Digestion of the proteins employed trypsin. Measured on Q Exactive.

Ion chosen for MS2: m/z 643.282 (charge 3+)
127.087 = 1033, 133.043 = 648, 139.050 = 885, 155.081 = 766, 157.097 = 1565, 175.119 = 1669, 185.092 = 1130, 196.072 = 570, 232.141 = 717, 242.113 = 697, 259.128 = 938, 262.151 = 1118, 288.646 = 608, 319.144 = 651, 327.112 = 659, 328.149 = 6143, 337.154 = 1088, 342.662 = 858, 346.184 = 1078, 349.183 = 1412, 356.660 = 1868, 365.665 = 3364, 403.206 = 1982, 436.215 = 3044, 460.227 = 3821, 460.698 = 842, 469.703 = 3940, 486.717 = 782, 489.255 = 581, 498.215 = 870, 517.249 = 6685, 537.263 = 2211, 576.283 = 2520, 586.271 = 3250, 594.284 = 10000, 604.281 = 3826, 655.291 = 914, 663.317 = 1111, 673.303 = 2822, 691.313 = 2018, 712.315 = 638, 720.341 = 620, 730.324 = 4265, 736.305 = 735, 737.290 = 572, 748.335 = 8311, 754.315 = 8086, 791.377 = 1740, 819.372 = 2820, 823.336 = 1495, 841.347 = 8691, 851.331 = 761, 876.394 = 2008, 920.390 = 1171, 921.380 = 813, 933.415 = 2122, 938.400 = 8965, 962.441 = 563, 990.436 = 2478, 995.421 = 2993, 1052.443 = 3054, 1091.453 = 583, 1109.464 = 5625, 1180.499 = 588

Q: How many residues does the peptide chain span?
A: 22 residues.

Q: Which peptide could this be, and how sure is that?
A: (+144.10)-SGGGGGSSGAGGGPSC(+57.02)GTSSSR - confident

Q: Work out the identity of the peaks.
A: 175.119 (y1 +R), 262.151 (y2 +S), 349.183 (y3 +S), 436.215 (y4 +S), 537.263 (y5 +T), 594.284 (y6 +G), 754.315 (y7 +C(+57.02)), 841.347 (y8 +S), 938.400 (y9 +P), 469.703 (y9++), 995.421 (y10 +G), 498.215 (y10++), 1052.443 (y11 +G), 1109.464 (y12 +G), 1180.499 (y13 +A), 232.141 (b1 +(+144.10)-S), 346.184 (b3 +GG), 403.206 (b4 +G), 460.227 (b5 +G), 517.249 (b6 +G), 604.281 (b7 +S), 691.313 (b8 +S), 748.335 (b9 +G), 819.372 (b10 +A), 876.394 (b11 +G), 933.415 (b12 +G), 990.436 (b13 +G), 736.305 (y7-H2O), 737.290 (y7-NH3), 823.336 (y8-H2O), 920.390 (y9-H2O), 921.380 (y9-NH3), 460.698 (y9-H2O++), 1091.453 (y12-H2O), 586.271 (b7-H2O), 673.303 (b8-H2O), 730.324 (b9-H2O), 489.255 (a6), 576.283 (a7), 663.317 (a8), 720.341 (a9), 791.377 (a10), 962.441 (a13), 127.087 (internal GP-CO), 155.081 (internal GP), 157.097 (internal PS-CO), 185.092 (internal PS), 242.113 (internal GPS), 133.043 (imm(C(cam)))

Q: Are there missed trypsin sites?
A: No missed cleavages.

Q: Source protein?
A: Signal peptidase complex subunit 2 (Spcs2, Q9CYN2), residues 11 to 32.

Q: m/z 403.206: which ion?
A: That's b4 at m/z 403.206, in other words the first 4 residues (SGGG), charge 1+.